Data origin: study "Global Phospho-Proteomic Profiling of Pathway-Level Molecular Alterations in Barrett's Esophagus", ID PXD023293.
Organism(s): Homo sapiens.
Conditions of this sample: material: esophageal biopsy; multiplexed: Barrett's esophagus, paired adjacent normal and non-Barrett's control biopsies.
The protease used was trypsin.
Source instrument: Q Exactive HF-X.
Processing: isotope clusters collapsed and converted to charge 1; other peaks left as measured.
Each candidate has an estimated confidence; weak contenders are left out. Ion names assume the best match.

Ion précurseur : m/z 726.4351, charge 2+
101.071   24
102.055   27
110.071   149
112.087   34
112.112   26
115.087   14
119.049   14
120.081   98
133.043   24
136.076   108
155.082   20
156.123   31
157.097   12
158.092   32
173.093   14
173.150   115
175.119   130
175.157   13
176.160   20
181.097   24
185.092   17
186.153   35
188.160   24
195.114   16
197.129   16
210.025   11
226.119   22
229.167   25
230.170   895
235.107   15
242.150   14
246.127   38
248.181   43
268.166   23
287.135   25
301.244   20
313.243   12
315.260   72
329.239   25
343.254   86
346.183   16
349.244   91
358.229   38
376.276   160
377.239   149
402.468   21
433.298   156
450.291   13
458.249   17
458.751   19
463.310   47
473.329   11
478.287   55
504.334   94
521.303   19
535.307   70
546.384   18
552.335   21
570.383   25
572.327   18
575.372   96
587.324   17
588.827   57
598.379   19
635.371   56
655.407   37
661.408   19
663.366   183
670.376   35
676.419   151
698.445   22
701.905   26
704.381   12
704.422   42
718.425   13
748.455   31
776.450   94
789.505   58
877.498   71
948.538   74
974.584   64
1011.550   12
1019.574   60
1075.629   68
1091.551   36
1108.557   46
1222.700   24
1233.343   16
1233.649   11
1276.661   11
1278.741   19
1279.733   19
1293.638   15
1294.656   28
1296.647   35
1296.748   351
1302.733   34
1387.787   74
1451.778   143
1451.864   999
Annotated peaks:
ion	m/z
imm Q	101.071
imm F	120.081
intact tag	230.170
int TGQ	287.135
a1	349.244
y1	376.276
b1	377.239
y2	433.298
a2	450.291
b2	478.287
y3	504.334
b3	535.307
y4	575.372
a4	635.371
b4	663.366
y5	676.419
a5	748.455
b5	776.450
y6	789.505
b6	877.498
b7	948.538
y8	974.584
b8	1019.574
y9	1075.629
prec	1451.864
Hits:
#1 (+229.16)-FTGQITAAGK(+229.16) - 99%
Mods: a TMT 6/10/11-plex tag on the N-terminus and a TMT 6/10/11-plex tag on K10; Theoretical neutral mass: 1450.8550 Da; Precursor mass error: +0.5 ppm; Intensity explained: 58%; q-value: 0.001; Protein match: NAD(P) transhydrogenase, mitochondrial (NNT, Q13423); Species: Homo sapiens; Observed mass: 1450.856 Da; Specificity: one end was not made by the enzyme; Stretches of unproven order: none